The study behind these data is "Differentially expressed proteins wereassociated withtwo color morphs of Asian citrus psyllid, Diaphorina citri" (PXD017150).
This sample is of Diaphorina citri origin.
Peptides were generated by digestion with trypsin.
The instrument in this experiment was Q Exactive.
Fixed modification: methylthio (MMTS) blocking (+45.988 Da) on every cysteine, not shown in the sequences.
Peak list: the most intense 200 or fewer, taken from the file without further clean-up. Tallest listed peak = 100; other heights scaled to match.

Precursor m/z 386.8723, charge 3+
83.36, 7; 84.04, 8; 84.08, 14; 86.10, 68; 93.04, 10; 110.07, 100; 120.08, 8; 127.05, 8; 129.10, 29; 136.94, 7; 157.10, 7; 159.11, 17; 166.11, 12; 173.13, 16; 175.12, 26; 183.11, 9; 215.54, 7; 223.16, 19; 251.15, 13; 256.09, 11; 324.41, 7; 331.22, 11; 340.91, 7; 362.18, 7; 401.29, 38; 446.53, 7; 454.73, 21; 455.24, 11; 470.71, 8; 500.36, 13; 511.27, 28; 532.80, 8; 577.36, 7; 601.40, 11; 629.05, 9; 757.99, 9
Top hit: HLSVEFDRR
Confidence: fairly high
Modified residues: none
Formula: C50H79N17O15
Monoisotopic mass: 1157.5942 Da
Mass error: +0.8 ppm
Backbone bonds with an ion: 4 of 8
Protein match: Apyrase-like (LOC103522838, A0A1S3DS04)
Order not fixed by the main ion series: S3-D7
Annotated peaks:
immonium E-18: 84.04
immonium L/I: 86.10
immonium H: 110.07
immonium F: 120.08
y2^2+: 166.11
y1: 175.12
a2: 223.16
b2: 251.15
y2: 331.22
y7^2+: 454.73
y8^2+: 511.27